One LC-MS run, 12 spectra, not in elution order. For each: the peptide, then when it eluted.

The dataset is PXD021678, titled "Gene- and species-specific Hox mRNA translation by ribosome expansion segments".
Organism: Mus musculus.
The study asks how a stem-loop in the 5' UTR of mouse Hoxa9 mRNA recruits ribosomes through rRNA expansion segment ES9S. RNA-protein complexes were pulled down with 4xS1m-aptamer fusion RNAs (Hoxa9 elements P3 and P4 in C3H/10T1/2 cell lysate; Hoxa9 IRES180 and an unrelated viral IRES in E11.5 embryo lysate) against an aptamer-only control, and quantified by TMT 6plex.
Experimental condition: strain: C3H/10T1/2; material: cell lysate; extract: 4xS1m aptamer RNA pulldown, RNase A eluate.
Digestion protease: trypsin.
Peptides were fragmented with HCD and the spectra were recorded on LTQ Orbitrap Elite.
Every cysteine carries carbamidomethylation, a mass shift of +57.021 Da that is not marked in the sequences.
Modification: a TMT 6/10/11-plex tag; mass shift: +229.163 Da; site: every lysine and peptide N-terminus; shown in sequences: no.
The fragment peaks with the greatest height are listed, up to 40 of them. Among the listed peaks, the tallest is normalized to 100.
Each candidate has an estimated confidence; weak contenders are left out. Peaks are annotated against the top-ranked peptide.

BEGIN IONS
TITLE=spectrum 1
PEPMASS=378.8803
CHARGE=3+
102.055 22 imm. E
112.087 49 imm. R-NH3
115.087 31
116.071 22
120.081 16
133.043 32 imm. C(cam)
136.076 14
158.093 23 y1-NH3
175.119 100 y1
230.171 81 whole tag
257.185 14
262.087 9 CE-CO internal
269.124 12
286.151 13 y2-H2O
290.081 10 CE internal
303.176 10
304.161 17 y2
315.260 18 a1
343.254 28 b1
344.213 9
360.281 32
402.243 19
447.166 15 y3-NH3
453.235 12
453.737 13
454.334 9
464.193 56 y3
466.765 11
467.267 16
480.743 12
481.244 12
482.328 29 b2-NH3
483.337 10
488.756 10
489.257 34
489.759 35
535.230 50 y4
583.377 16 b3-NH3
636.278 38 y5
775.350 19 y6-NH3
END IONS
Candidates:
* LRTACER	99%
Eluted at 108.0 min

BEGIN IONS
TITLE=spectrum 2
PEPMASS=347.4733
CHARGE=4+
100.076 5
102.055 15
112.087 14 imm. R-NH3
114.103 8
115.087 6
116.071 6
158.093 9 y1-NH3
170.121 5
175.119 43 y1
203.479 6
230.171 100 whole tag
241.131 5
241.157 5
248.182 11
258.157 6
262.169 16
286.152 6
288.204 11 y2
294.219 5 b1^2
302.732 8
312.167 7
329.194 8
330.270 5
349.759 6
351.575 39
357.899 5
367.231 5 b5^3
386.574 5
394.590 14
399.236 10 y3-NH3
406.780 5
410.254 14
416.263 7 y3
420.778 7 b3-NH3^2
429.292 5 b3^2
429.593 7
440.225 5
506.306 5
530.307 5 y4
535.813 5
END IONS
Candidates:
* KRNNQIR	99%
Eluted at 103.4 min

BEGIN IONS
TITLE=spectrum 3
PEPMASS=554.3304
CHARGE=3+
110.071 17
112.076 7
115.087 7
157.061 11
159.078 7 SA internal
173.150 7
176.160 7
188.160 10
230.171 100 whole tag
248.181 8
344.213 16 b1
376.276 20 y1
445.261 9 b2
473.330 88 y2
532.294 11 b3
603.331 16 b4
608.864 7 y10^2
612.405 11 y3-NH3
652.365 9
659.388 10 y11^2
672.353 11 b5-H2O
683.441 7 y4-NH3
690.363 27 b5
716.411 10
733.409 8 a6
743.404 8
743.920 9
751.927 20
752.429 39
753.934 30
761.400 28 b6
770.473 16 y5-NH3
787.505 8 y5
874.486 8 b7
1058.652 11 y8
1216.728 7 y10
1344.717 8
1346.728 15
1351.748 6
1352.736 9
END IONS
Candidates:
* NTSASALSARPK	99%
Eluted at 118.4 min

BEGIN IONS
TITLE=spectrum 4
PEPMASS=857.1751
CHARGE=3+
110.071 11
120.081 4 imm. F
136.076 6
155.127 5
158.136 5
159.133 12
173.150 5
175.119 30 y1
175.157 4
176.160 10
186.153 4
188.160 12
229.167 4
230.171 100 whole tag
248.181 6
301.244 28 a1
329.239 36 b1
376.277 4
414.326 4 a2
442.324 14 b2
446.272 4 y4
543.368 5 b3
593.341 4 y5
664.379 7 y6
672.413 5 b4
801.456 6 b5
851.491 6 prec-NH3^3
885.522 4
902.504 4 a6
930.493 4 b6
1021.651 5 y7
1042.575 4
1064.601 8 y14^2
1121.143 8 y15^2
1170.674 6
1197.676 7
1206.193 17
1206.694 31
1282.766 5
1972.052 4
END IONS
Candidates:
* VITEEEKNFKAFASLR	99%
Eluted at 164.3 min

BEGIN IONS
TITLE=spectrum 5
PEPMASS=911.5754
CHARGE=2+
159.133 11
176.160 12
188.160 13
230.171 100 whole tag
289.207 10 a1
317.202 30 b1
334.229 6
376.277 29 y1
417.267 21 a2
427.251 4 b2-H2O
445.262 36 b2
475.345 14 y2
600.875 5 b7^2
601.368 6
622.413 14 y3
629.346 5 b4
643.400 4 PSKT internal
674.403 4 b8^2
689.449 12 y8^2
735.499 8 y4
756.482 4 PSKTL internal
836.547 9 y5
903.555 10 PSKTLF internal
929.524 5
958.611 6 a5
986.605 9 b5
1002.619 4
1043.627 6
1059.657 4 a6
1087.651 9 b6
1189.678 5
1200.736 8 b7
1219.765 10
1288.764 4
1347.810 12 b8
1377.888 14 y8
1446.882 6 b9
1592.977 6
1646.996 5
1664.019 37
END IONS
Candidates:
* SQPSKTLFVK	99%
Eluted at 143.8 min

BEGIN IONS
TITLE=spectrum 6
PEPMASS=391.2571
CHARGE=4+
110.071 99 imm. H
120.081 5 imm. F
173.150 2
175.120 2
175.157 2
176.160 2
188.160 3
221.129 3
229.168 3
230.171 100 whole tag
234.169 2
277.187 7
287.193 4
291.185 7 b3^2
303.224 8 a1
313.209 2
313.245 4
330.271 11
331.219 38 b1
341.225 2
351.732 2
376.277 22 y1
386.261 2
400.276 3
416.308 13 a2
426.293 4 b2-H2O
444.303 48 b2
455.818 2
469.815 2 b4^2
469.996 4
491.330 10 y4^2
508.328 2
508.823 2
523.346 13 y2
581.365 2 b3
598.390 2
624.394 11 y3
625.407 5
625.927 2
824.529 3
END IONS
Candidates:
* TLHKTFK	99%
Eluted at 127.9 min

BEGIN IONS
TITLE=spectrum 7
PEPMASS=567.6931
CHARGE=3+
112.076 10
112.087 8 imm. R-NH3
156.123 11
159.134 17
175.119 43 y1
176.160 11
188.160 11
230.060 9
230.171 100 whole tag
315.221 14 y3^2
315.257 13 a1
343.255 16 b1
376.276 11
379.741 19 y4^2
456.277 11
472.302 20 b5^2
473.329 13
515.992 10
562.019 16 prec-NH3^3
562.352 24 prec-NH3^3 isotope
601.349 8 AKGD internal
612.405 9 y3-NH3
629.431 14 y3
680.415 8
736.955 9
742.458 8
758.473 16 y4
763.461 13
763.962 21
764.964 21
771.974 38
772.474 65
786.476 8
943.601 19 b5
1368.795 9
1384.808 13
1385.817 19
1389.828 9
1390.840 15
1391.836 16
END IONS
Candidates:
* LAKGDEPKR	98%
Eluted at 117.6 min

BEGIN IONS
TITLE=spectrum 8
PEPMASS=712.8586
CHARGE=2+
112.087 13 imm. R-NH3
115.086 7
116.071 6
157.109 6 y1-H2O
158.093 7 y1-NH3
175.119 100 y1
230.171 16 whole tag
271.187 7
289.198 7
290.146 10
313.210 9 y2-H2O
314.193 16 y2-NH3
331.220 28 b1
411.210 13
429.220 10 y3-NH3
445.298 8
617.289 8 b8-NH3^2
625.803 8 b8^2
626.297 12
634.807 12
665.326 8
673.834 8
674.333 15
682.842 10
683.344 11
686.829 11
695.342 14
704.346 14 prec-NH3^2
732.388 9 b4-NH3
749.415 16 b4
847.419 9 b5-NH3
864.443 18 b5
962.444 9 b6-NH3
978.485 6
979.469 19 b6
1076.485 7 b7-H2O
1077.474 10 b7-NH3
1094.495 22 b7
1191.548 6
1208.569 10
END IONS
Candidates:
* TRFDDDDRR	99%
Eluted at 106.9 min

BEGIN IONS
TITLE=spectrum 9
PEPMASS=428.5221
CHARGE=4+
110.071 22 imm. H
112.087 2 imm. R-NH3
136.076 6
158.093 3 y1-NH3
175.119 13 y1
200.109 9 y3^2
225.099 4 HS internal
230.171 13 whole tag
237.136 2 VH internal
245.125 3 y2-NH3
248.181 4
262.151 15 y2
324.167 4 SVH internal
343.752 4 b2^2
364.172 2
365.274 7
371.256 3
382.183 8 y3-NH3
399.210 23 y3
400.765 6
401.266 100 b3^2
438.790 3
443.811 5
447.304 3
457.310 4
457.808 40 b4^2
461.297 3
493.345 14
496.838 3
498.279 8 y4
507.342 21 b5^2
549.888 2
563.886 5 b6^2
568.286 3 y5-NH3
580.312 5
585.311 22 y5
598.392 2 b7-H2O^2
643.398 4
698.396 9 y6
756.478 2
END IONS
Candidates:
* VKDLVLSVHSR	99%
Eluted at 145.6 min

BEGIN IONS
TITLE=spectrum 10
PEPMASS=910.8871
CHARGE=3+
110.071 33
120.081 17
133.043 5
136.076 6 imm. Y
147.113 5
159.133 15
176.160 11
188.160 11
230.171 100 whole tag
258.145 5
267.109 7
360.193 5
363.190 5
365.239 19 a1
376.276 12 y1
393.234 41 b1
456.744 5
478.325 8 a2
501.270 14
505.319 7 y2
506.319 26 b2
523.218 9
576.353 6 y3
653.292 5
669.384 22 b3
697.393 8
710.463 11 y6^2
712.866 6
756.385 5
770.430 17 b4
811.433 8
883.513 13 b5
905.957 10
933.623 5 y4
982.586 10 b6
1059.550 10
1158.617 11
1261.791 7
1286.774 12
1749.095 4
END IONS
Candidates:
* YLYTLVITDKEKAEK	99%
Eluted at 172.7 min

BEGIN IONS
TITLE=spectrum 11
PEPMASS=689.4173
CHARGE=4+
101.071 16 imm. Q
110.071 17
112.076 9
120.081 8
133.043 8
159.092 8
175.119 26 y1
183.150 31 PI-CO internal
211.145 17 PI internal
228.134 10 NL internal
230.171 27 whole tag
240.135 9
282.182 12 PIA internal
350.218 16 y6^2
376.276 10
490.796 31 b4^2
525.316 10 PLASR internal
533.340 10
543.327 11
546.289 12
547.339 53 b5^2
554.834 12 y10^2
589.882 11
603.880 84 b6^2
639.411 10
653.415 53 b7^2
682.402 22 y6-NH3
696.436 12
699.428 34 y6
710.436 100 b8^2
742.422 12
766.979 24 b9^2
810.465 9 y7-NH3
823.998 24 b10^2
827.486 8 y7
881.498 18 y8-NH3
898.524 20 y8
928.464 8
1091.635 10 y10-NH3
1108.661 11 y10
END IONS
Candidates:
* TYKELLVNLNPIAQPLASRR	99%
Eluted at 182.1 min

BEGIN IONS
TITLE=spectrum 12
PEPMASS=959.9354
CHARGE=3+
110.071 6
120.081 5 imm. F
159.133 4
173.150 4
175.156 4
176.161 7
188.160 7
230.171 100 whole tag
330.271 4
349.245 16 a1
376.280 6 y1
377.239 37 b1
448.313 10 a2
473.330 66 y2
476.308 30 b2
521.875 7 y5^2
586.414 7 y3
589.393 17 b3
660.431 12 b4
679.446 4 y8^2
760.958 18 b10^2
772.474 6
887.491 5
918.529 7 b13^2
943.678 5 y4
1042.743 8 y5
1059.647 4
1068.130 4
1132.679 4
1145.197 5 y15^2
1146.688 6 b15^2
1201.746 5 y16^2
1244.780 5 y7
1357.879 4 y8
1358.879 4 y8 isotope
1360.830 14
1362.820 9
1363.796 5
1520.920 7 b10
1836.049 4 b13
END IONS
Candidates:
* FVIATSTKVDISDVKIPK	99%
Eluted at 177.2 min